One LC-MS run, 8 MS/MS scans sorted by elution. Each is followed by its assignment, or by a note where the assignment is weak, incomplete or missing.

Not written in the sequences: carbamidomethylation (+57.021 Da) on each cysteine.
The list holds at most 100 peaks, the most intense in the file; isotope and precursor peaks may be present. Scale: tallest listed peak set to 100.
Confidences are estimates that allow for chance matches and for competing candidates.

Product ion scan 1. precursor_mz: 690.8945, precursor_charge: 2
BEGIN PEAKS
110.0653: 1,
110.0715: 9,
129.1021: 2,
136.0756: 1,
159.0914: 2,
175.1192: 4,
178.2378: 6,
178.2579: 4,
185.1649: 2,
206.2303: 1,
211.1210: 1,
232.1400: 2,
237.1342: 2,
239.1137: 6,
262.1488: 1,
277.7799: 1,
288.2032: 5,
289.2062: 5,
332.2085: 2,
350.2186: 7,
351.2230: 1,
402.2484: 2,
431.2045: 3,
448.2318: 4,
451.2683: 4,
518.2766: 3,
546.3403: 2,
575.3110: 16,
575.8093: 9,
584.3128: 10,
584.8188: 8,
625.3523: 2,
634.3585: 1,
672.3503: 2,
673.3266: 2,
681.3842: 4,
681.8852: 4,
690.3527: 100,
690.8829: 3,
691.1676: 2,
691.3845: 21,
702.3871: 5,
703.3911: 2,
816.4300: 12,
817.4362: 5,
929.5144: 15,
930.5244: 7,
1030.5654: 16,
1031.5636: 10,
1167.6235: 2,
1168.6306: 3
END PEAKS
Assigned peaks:
- y_1, 175.1192
- y_2, 232.1400
- y_4, 402.2484
- y_8, 702.3871
- y_9, 816.4300
- y_10, 929.5144
- y_11, 1030.5654
- y_12, 1167.6235
- y_12 2+, 584.3128
- b_3, 350.2186
- b_4, 451.2683
- y_12-H2O 2+, 575.3110
- b_3-H2O, 332.2085
- b_5-H2O, 546.3403
- a_2, 185.1649
- parent-H2O 2+, 681.3842
- int. HT-CO, 211.1210
- int. VH, 237.1342
- int. HT, 239.1137
- immonium H, 110.0715
- b_3 13C, 351.2230
- y_12-H2O 2+ 13C, 575.8093
- y_12 2+ 13C, 584.8188
- parent-H2O 2+ 13C, 681.8852
- y_8 13C, 703.3911
- y_9 13C, 817.4362
- y_10 13C, 930.5244
- y_11 13C, 1031.5636
- y_12 13C, 1168.6306
Sequence: LVHTLNGSGVAVGR isolated at M+1
Chance of being right: 99%
PTMs: none | Molecular formula: C59H102N20O18 | Matched intensity: 50% | Residues whose order the peaks leave open: L1-V2, G7-V10, A11-V12

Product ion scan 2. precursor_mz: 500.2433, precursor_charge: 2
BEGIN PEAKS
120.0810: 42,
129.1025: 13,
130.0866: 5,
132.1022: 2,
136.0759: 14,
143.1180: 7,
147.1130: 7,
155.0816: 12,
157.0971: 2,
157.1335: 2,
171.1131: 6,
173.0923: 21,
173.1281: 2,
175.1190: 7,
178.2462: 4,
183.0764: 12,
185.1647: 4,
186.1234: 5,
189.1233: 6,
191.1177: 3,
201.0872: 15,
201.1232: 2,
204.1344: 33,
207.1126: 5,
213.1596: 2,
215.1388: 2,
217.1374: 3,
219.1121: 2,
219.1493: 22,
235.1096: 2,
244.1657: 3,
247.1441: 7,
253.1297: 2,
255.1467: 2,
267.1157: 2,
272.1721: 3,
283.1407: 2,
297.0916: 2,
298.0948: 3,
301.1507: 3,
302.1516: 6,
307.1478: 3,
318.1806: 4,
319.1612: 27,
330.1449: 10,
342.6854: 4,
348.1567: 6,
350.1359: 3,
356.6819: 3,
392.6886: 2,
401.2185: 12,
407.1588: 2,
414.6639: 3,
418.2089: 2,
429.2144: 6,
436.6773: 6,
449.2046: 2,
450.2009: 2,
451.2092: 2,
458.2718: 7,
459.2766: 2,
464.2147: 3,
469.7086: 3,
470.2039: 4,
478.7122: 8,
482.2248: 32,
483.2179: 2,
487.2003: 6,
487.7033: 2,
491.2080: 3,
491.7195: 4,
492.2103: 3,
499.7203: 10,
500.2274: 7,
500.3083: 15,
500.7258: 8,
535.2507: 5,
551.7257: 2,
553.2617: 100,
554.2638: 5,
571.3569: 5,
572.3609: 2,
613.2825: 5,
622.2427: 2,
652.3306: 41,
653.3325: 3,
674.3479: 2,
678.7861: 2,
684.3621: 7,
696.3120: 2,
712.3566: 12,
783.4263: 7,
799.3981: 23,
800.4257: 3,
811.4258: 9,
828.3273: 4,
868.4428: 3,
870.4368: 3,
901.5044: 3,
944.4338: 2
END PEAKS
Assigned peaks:
- y_1, 147.1130
- y_2, 204.1344
- y_3, 319.1612
- y_4, 482.2248
- y_5, 553.2617
- y_6, 652.3306
- y_7, 799.3981
- y_8, 870.4368
- b_2, 201.0872
- b_3, 348.1567
- y_1-H2O, 129.1025
- y_1-NH3, 130.0866
- y_2-H2O, 186.1234
- y_3-H2O, 301.1507
- y_4-H2O, 464.2147
- b_2-H2O, 183.0764
- b_3-H2O, 330.1449
- b_4-H2O, 429.2144
- a_2, 173.0923
- int. VA-CO, 143.1180
- int. VA, 171.1131
- int. AF-CO, 191.1177
- int. AY-CO, 207.1126
- int. AF, 219.1121
- int. FV-CO, 219.1493
- int. AY, 235.1096
- int. FV, 247.1441
- int. AFV, 318.1806
- int. AYN[Deamidated], 350.1359
- int. AYN[Deamidated]G, 407.1588
- int. VAYN[Deamidated], 449.2046
- immonium F, 120.0810
- immonium Y, 136.0759
- y_5 13C, 554.2638
- y_6 13C, 653.3325
Sequence: EAFVAYN[Deamidated]GK
Chance of being right: 99%
PTMs: deamidation on N7 | Molecular formula: C46H66N10O15 | Mass error: +1.1 ppm | Matched intensity: 64% | Residues whose order the peaks leave open: none

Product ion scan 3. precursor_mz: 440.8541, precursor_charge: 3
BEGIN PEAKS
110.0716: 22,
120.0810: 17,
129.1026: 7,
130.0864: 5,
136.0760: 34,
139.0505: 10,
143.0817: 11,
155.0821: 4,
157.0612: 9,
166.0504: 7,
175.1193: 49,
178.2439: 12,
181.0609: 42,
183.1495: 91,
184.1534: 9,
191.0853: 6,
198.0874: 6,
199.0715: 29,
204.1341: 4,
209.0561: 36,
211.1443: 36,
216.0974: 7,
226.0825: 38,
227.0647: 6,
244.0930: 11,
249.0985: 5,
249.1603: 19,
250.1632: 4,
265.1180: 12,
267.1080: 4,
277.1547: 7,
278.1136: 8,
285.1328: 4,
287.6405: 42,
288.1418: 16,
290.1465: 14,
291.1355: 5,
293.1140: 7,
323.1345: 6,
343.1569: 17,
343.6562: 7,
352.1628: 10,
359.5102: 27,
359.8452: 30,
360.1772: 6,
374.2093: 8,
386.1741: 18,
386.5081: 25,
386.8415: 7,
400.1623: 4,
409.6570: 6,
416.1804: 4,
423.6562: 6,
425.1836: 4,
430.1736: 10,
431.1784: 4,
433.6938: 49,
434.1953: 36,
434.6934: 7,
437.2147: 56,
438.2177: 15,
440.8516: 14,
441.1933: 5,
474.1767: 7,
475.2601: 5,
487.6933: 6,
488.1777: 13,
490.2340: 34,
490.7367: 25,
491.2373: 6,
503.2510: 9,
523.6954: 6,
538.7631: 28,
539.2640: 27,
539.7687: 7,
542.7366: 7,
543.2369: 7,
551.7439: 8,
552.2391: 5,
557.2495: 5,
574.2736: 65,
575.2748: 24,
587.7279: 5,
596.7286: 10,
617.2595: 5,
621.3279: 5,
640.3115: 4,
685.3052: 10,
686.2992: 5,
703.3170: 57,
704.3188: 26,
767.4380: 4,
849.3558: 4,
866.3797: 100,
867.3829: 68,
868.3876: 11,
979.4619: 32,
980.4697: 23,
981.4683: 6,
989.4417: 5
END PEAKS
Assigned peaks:
- y_2, 204.1341
- y_5, 475.2601
- y_10 2+, 551.7439
- y_11 2+, 617.2595
- y_1-H2O, 129.1026
- y_1-NH3, 130.0864
- y_10-H2O 2+, 542.7366
- y_10-NH3 2+, 543.2369
- a_2, 191.0853
- a_3, 278.1136
- parent 3+, 440.8516
- immonium Y, 136.0760
Sequence: SMSPLYEEAAGK with a calcium ion in place of two protons (+37.947 Da); the site is not settled
Chance of being right: 40%

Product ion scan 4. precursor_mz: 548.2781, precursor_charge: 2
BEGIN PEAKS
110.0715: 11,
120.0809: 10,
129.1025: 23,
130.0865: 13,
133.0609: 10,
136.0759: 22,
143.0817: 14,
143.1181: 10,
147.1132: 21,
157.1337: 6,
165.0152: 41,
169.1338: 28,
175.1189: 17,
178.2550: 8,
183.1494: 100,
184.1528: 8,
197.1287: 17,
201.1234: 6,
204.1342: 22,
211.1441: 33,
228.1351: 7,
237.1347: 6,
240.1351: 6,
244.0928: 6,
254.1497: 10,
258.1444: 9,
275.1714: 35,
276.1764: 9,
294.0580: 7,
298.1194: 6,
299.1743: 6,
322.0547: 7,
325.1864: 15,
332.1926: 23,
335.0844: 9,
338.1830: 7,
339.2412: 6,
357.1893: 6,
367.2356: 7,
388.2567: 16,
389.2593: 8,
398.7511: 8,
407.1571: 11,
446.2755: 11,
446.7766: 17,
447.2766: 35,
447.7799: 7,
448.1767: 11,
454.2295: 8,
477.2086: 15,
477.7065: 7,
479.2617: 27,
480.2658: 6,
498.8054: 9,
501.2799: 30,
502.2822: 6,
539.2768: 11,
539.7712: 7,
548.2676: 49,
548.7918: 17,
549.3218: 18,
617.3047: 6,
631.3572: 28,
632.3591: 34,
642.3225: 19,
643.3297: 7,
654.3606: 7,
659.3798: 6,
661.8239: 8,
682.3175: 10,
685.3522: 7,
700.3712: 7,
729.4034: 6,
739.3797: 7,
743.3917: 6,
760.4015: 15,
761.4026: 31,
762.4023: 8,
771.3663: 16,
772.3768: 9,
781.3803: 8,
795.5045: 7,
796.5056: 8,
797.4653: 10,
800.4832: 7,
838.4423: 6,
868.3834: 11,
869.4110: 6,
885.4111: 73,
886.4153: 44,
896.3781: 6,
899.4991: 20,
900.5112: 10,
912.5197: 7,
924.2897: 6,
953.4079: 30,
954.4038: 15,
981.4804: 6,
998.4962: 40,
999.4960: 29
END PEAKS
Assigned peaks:
- y_1, 147.1132
- y_2, 275.1714
- y_3, 332.1926
- y_4, 479.2617
- y_4 2+, 240.1351
- y_5, 642.3225
- y_6, 771.3663
- y_7, 885.4111
- y_8, 998.4962
- b_2, 211.1441
- b_3, 325.1864
- b_4, 454.2295
- y_1-H2O, 129.1025
- y_1-NH3, 130.0865
- y_2-NH3, 258.1444
- y_7-NH3, 868.3834
- a_2, 183.1494
- parent-H2O 2+, 539.2768
- int. NEY, 407.1571
- immonium F, 120.0809
- immonium Y, 136.0759
- a_2 13C, 184.1528
- y_2 13C, 276.1764
- y_4 13C, 480.2658
- y_5 13C, 643.3297
- y_6 13C, 772.3768
- y_7 13C, 886.4153
- y_8 13C, 999.4960
Sequence: PLNEYFGQK
Chance of being right: 99%
PTMs: none | Molecular formula: C51H74N12O15 | Mass error: +1.8 ppm | Matched intensity: 42% | Residues whose order the peaks leave open: none

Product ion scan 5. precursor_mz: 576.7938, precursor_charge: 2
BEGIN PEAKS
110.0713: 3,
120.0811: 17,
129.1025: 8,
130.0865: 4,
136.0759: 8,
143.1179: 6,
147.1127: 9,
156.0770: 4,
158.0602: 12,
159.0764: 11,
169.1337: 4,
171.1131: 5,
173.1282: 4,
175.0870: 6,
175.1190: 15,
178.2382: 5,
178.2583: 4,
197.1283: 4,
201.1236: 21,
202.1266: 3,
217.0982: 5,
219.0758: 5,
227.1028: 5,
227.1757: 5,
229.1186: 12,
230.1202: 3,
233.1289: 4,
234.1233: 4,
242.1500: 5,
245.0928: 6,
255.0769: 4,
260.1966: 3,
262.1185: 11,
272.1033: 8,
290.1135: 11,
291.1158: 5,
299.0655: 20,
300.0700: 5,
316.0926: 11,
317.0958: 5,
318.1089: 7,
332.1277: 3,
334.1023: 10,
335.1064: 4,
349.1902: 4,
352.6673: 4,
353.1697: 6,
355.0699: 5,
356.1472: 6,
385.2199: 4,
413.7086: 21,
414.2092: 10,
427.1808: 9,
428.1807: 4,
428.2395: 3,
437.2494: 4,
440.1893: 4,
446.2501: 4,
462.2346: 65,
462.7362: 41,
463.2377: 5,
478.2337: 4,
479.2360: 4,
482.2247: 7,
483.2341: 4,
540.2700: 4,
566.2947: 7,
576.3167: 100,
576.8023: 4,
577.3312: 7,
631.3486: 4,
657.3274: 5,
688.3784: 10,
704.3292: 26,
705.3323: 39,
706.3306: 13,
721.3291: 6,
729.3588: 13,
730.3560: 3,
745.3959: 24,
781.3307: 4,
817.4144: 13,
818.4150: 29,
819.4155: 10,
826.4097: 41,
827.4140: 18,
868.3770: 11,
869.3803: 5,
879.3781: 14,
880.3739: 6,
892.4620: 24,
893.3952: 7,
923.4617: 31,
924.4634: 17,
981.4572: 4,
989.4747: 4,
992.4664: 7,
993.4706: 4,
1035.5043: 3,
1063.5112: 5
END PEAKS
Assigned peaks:
- y_1, 175.1190
- y_3, 437.2494
- y_4, 566.2947
- y_5, 729.3588
- y_6, 826.4097
- y_6 2+, 413.7086
- y_7, 923.4617
- y_7 2+, 462.2346
- b_2, 229.1186
- a_2, 201.1236
- immonium Y, 136.0759
- a_2 13C, 202.1266
- b_2 13C, 230.1202
- y_6 2+ 13C, 414.2092
- y_7 2+ 13C, 462.7362
- y_7 2+ 13C2, 463.2377
- y_5 13C, 730.3560
- y_6 13C, 827.4140
- y_7 13C, 924.4634
Sequence: VEPPYEYVR isolated at M+1
Chance of being right: 99%
PTMs: none | Molecular formula: C54H78N12O16 | Matched intensity: 32% | Residues whose order the peaks leave open: V1-E2, Y7-V8

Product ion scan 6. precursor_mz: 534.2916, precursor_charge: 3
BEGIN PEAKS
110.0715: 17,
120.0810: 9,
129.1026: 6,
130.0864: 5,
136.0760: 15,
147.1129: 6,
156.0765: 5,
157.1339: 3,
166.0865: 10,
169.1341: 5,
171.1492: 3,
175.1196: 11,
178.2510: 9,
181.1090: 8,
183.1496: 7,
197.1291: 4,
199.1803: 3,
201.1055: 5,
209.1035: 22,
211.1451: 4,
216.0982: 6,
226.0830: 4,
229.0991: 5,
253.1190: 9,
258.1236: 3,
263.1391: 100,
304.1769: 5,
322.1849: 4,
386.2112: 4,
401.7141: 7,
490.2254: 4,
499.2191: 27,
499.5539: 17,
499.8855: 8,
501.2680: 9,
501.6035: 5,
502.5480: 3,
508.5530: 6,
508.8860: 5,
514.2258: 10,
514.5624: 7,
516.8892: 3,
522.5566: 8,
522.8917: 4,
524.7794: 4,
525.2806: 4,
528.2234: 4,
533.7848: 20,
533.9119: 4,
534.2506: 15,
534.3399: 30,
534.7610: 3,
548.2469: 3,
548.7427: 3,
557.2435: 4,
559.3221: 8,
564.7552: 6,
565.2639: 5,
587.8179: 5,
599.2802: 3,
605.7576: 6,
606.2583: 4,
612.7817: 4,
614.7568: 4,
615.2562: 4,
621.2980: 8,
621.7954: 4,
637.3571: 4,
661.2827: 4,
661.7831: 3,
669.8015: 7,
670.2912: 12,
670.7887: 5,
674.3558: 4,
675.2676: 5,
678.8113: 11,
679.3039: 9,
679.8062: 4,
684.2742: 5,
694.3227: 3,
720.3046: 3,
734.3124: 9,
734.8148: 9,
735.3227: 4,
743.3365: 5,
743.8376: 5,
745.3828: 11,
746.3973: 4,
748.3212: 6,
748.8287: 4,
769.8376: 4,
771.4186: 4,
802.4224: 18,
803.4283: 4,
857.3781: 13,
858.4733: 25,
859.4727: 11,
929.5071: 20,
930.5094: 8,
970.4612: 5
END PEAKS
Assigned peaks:
- y_1, 156.0765
- y_7, 802.4224
- y_7 2+, 401.7141
- y_11 2+, 587.8179
- y_12 2+, 637.3571
- y_14 3+, 501.2680
- b_2, 197.1291
- a_2, 169.1341
- immonium H, 110.0715
- y_14 3+ 13C, 501.6035
- y_7 13C, 803.4283
Sequence: VPMVGTTIPHEIIGH
Chance of being right: 50%

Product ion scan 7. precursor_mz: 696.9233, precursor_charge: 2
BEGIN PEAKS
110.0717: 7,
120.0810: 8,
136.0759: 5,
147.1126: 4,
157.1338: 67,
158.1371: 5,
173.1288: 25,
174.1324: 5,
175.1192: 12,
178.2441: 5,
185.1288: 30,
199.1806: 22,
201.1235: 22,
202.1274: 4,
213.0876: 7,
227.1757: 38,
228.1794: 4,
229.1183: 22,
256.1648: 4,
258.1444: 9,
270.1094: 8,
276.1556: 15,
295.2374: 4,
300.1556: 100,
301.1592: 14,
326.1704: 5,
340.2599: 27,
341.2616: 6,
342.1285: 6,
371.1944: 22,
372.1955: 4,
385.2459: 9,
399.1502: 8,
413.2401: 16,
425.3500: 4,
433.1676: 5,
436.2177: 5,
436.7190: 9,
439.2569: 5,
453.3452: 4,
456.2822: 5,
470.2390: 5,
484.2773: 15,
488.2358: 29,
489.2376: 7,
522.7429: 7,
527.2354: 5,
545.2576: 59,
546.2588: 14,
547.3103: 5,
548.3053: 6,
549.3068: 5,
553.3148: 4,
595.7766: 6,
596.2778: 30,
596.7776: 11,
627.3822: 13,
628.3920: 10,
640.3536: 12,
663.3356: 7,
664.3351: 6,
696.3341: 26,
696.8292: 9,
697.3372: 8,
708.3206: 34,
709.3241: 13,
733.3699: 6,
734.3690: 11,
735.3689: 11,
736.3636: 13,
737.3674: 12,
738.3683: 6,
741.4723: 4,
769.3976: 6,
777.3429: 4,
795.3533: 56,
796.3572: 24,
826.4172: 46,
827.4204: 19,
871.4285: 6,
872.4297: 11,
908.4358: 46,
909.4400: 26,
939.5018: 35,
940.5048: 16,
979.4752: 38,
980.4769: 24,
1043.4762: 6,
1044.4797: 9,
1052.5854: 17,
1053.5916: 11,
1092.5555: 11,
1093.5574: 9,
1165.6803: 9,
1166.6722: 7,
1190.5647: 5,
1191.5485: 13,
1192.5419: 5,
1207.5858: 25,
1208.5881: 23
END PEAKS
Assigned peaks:
- y_1, 175.1192
- y_5, 640.3536
- y_6, 769.3976
- y_7, 826.4172
- y_8, 939.5018
- y_9, 1052.5854
- y_10, 1165.6803
- b_2, 227.1757
- b_3, 340.2599
- b_4, 453.3452
- a_2, 199.1806
- a_4, 425.3500
- immonium H, 110.0717
- b_2 13C, 228.1794
- b_3 13C, 341.2616
- y_7 13C, 827.4204
- y_8 13C, 940.5048
- y_9 13C, 1053.5916
Sequence: LLLLLGESHLQR isolated at M+1
Chance of being right: 99%
PTMs: none | Molecular formula: C63H110N18O17 | Matched intensity: 20% | Residues whose order the peaks leave open: S8-Q11

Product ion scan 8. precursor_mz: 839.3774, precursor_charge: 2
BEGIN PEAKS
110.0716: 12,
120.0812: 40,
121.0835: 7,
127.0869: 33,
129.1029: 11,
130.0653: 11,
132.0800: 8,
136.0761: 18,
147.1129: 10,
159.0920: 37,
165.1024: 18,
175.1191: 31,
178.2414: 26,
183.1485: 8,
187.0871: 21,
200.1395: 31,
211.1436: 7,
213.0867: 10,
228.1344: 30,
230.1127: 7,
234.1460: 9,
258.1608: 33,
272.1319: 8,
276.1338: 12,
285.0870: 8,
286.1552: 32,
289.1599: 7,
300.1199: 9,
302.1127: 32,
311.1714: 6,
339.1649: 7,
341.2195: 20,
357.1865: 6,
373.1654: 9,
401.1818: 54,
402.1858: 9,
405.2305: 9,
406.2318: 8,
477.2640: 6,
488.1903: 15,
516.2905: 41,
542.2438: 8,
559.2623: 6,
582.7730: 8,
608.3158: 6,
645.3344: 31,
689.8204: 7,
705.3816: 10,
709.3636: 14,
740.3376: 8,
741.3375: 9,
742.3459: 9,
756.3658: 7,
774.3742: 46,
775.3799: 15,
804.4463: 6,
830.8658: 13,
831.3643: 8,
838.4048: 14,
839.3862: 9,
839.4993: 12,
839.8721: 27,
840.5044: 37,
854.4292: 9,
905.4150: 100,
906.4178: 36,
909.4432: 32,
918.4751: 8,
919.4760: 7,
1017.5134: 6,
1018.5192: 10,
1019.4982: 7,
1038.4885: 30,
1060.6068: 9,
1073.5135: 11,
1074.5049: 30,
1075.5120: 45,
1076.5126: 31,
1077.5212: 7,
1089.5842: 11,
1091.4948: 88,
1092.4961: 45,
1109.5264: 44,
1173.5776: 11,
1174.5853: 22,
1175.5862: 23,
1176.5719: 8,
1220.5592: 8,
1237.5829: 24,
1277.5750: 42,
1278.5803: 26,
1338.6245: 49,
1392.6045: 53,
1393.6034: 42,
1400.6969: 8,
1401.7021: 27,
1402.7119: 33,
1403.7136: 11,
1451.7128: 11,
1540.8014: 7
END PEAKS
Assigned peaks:
- y_1, 175.1191
- y_2, 289.1599
- y_4, 516.2905
- y_5, 645.3344
- y_6, 774.3742
- y_7, 905.4150
- y_8, 1091.4948
- y_9, 1277.5750
- y_10, 1392.6045
- b_2, 286.1552
- b_3, 401.1818
- y_2-NH3, 272.1319
- y_6-H2O, 756.3658
- a_2, 258.1608
- parent-NH3 2+, 830.8658
- int. WDW, 488.1903
- immonium W, 159.0920
- b_3 13C, 402.1858
- y_6 13C, 775.3799
- parent-NH3 2+ 13C, 831.3643
- y_7 13C, 906.4178
- y_8 13C, 1092.4961
- y_9 13C, 1278.5803
- y_10 13C, 1393.6034
Sequence: VWDWWMEEGK[Acetyl]NR
Chance of being right: 90%
PTMs: acetylation on K10 | Molecular formula: C77H104N20O21S | Mass error: -0.2 ppm | Matched intensity: 41% | Residues whose order the peaks leave open: V1-W2, G9-K10

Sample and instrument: Sample origin: Moorella thermoacetica ATCC 39073. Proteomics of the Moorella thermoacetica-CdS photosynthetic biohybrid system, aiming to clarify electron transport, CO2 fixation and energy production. Protein cleavage by trypsin. MS instrument: Orbitrap Fusion Lumos | fragmentation: HCD.